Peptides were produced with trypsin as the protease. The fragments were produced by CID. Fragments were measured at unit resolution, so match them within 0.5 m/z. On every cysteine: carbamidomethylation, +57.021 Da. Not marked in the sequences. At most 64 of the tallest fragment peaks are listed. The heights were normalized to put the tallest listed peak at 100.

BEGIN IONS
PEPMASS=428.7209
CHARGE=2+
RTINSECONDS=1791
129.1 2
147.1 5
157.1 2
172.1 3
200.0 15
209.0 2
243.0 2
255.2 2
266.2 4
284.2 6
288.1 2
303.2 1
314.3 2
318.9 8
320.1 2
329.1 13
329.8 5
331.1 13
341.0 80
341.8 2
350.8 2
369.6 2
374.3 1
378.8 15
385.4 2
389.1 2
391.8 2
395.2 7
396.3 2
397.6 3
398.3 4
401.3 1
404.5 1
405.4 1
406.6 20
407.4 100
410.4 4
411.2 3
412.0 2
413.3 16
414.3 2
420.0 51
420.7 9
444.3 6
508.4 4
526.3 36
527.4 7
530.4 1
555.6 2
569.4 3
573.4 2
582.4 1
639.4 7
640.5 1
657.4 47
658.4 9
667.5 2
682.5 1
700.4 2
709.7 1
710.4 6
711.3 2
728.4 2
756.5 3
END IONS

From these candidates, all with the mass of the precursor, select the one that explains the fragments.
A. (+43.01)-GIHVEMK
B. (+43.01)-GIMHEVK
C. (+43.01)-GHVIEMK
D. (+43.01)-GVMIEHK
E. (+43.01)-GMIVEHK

(D)

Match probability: 0.85
Marked peaks: {"420.0": "precursor-18^2", "657.4": "y5", "526.3": "y4", "413.3": "y3", "378.8": "y6^2", "200.0": "b2", "331.1": "b3", "329.1": "y5^2", "658.4": "y5 M+1", "639.4": "y5-18", "527.4": "y4 M+1", "395.2": "y3-18", "444.3": "b4", "710.4": "b6", "284.2": "y2", "147.1": "y1", "508.4": "y4-18", "266.2": "y2-18", "172.1": "a2", "756.5": "y6", "414.3": "y3 M+1", "129.1": "y1-18", "711.3": "b6 M+1", "640.5": "y5-18 M+1"}